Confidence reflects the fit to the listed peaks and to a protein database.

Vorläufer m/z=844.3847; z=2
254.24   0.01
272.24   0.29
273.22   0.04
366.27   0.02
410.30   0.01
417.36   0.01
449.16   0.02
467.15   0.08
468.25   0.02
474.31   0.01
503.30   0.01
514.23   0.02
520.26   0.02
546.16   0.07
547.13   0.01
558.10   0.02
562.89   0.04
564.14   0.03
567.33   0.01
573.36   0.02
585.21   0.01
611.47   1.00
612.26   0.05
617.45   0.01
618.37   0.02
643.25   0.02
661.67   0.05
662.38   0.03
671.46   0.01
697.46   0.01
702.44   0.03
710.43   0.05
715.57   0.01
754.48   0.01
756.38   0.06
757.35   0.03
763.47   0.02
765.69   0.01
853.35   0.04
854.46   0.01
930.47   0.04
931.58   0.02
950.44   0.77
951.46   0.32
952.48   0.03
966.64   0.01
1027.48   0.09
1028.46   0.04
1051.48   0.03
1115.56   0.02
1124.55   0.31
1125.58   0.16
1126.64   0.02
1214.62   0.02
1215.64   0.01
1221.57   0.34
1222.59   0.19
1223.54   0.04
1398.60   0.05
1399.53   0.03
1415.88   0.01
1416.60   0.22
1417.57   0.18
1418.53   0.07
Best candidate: SYDTPPPPMEVSDPR
Confidence in the match: 0.99
Modifications: none | Molecular formula: C73H110N18O26S | Calculated mass: 1686.7559 Da | Matched intensity: 63% | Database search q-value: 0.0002 | Protein match: 2,3-bisphosphoglycerate-dependent phosphoglycerate mutase (gpmA, Q6MJP3) | Position in protein: 116-130 | Protein's organism: Bdellovibrio bacteriovorus | Neutral mass: 1686.755 Da | Order not fixed by the main ion series: S1-T4, P8-M9, S12-D13, P14-R15
Peak labels: 272.24: y2, 467.15: b4, 468.25: b4 13C, 546.16: b5-H2O, 547.13: b5-H2O 13C, 562.89: y10(2+), 611.47: y11(2+), 643.25: b6-H2O, 702.44: y6, 710.43: y13-H2O(2+), 930.47: y8, 931.58: y8 13C, 1027.48: y9, 1028.46: y9 13C, 1115.56: b10, 1124.55: y10, 1125.58: y10 13C, 1214.62: b11, 1215.64: b11 13C, 1221.57: y11, 1222.59: y11 13C, 1398.60: b13-H2O, 1399.53: b13-H2O 13C, 1416.60: b13, 1417.57: b13 13C

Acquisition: Conditions of this sample: organism: Bdellovibrio bacteriovorus; material: cells; extract: sucrose gradient top fraction (soluble cytosolic proteins); method: LTQ Orbitrap Velos, CID, 120 min stepped gradient. The peptides come from proteins digested with trypsin. Fragmentation method: CID. The fragment scans are low resolution (about ±0.5 m/z).